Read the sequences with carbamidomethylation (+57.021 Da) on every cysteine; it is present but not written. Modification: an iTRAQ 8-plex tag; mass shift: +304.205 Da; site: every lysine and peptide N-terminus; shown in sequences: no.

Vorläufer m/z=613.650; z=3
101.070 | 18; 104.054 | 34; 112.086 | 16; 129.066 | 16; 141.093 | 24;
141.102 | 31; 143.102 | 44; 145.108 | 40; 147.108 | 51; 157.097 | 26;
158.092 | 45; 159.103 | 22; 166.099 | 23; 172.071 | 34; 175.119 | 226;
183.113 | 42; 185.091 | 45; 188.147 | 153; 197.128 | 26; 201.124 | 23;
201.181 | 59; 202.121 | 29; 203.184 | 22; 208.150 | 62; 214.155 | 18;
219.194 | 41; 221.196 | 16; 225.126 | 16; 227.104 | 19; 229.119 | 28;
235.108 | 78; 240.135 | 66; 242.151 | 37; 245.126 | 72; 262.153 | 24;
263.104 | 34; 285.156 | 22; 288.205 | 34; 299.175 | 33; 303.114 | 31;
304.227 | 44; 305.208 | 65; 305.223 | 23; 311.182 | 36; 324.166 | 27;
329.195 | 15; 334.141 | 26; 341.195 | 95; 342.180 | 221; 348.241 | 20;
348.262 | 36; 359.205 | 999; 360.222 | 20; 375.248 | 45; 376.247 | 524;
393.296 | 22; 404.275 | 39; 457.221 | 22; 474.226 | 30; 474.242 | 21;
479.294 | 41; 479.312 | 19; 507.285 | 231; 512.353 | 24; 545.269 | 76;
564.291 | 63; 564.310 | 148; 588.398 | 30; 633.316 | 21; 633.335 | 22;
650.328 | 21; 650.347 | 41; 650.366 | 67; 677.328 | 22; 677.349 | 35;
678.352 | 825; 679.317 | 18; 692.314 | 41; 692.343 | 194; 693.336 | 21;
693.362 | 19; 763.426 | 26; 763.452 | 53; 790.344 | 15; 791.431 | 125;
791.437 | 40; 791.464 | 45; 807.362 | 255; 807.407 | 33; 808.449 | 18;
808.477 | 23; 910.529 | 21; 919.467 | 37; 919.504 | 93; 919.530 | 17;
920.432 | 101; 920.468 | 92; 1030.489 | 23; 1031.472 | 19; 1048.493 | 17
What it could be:
#1 AMGNLQIDFADPSR (99%)
Theoretical neutral mass: 1837.9299 Da
Intensity explained: 68%
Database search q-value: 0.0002
Source protein: Guanine nucleotide-binding protein G(i) subunit alpha-2 (GNAI2, A0ABI8ARD0)
Species: Felis catus
Order taken from the database: none
Interpreted peaks:
- immonium Q, 101.070
- immonium M, 104.054
- immonium R-NH3, 112.086
- int. PS-CO, 157.097
- y1-NH3, 158.092
- int. GN, 172.071
- y1, 175.119
- int. PS, 185.091
- int. ID-CO, 201.124
- int. LQ-CO, 214.155
- int. ID, 229.119
- int. DF-CO, 235.108
- int. LQ, 242.151
- y2-NH3, 245.126
- y2, 262.153
- int. DF, 263.104
- int. GNL, 285.156
- int. MGN, 303.114
- int. DFA, 334.141
- y3-H2O, 341.195
- y3-NH3, 342.180
- y3, 359.205
- b1, 376.247
- y4, 474.226
- a2, 479.294
- b2, 507.285
- y5, 545.269
- b3, 564.310
- b4, 678.352
- y6, 692.343
- y7-NH3, 790.344
- b5, 791.437
- y7, 807.362
- b6, 919.504
- y8, 920.432
- y9-H2O, 1030.489
- y9-NH3, 1031.472
- y9, 1048.493

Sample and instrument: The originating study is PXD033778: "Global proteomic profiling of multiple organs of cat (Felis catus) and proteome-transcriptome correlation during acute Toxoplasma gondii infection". The sample analysed here came from Felis catus. The sample: time: 7 days post-infection. Digestion of the proteins employed trypsin. Measured on TripleTOF 5600.